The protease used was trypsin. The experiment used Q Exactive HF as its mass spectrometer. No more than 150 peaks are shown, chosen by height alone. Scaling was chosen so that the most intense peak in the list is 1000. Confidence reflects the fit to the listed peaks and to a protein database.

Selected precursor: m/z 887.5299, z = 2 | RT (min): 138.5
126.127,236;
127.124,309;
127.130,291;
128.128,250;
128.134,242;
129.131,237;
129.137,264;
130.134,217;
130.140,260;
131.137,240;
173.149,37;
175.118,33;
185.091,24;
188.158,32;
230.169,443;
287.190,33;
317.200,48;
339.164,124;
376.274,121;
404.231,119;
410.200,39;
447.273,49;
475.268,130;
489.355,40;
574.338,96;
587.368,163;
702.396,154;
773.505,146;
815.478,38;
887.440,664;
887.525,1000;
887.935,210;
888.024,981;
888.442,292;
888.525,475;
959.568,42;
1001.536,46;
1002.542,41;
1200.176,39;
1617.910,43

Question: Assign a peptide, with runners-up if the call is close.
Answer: (+229.16)-SSAVQLADGQVLK(+229.16)
Reliability: good, 90%

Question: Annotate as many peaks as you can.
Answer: 126.127 -> tag reporter, 127.124 -> tag reporter, 127.130 -> tag reporter, 128.128 -> tag reporter, 128.134 -> tag reporter, 129.131 -> tag reporter, 129.137 -> tag reporter, 130.134 -> tag reporter, 130.140 -> tag reporter, 131.137 -> tag reporter, 230.169 -> cleaved tag, 317.200 -> b1, 376.274 -> y1, 404.231 -> b2, 447.273 -> a3, 475.268 -> b3, 489.355 -> y2, 574.338 -> b4, 702.396 -> b5, 773.505 -> y5, 815.478 -> b6, 887.525 -> p²⁺, 888.024 -> p²⁺ iso1, 888.525 -> p²⁺ iso2, 959.568 -> y7, 1001.536 -> b8, 1002.542 -> b8 iso1